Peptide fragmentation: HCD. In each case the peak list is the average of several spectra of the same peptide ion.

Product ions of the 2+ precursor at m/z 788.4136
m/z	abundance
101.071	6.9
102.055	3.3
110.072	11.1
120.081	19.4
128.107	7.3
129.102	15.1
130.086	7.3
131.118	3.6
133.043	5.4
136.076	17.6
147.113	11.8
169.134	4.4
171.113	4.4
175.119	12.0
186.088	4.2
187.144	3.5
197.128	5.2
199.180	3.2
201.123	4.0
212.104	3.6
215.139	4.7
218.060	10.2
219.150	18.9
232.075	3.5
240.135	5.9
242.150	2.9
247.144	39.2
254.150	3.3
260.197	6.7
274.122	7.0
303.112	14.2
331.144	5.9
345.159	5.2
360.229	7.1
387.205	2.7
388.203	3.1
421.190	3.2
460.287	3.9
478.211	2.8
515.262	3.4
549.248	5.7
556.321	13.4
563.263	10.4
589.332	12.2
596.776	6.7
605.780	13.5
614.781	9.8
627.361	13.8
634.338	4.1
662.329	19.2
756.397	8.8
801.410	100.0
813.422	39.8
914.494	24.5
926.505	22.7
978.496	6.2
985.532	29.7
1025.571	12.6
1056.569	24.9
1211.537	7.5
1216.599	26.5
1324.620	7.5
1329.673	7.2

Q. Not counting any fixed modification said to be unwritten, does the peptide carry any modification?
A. Yes, it is modified: carbamidomethylation on C4.

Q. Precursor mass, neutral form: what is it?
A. A neutral mass of 1574.813 Da follows from (m/z − 1.00728) × 2.

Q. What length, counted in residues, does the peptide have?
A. A total of 14 residues.

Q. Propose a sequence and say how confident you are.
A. VFIC(+57.02)AAIPDELATR - 99%

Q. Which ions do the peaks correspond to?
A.
801.410 y7
247.144 b2
985.532 y9
1216.599 y11
1056.569 y10
914.494 y8
120.081 F immonium
662.329 b6
219.150 a2
303.112 internal C(+57.02)AA
589.332 y5
175.119 y1
1329.673 y12
360.229 b3
274.122 internal IC(+57.02)
133.043 C(cam) immonium
345.159 internal IC(+57.02)A
634.338 a6
460.287 y4
232.075 internal C(+57.02)A
102.055 E immonium
421.190 internal FIC(+57.02)

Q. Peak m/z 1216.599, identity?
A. The m/z 1216.599 peak is y11, meaning the last 11 residues (CAAIPDELATR), charge 1+.